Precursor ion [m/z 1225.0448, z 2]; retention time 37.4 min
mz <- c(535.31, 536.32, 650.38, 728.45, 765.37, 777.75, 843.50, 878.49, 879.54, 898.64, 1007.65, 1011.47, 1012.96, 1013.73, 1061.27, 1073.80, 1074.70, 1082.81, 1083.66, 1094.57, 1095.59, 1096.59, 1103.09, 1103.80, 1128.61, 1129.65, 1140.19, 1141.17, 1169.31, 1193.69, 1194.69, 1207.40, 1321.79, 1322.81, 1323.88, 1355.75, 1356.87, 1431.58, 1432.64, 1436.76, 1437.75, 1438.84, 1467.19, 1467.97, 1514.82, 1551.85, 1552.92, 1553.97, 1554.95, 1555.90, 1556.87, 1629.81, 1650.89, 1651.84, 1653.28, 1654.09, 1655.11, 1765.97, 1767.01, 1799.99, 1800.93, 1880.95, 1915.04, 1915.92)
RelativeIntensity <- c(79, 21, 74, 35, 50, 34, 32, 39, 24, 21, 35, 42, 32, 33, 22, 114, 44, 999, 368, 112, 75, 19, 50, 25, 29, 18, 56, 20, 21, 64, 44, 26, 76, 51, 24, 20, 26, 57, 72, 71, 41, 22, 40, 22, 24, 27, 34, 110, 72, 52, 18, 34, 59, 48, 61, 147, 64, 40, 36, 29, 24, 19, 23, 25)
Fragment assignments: 535.31 is y5+, 650.38 is y6+, 765.37 is y7+, 878.49 is y8+, 1007.65 is y9+, 1094.57 is y10+, 1193.69 is y11+, 1321.79 is y12+, 1436.76 is y13+, 1551.85 is y14+, 1650.89 is y15+, 1765.97 is y16+, 1880.95 is y17+, 1082.81 is y20++, 1140.19 is y21++, 898.64 is b9+, 1128.61 is b11+, 1355.75 is b13+, 1799.99 is b17+, 1915.04 is b18+, 1073.80 is y20-H2O++, 1553.97 is b15-H2O+, 536.32 is y5+ isotope, 879.54 is y8+ isotope, 1095.59 is y10+ isotope, 1129.65 is b11+ isotope, 1194.69 is y11+ isotope, 1322.81 is y12+ isotope, 1437.75 is y13+ isotope, 1554.95 is b15-H2O+ isotope, 1651.84 is y15+ isotope, 1767.01 is y16+ isotope, 1800.93 is b17+ isotope, 1915.92 is b18+ isotope
Possible peptides:
- LGDPSVDDVDDKVSEIDDSDASR (prob. 99%)
Formula: C98H157N27O46 | Monoisotopic mass: 2448.0776 Da | Error: -1.0 ppm | Intensity explained: 64% | Bonds covered: 15 of 22 | Species: Trypanosoma brucei | Residues whose order the peaks leave open: L1-G2, P4-V6, S19-R23

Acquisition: Source species: Trypanosoma brucei brucei TREU927. The sample: strain: TREU927; material: affinity-purified mitoribosomal small subunit assembly intermediate. Digested with trypsin. Which instrument? LTQ Orbitrap Elite. Fragment masses are of low resolution, good to about 0.5 m/z.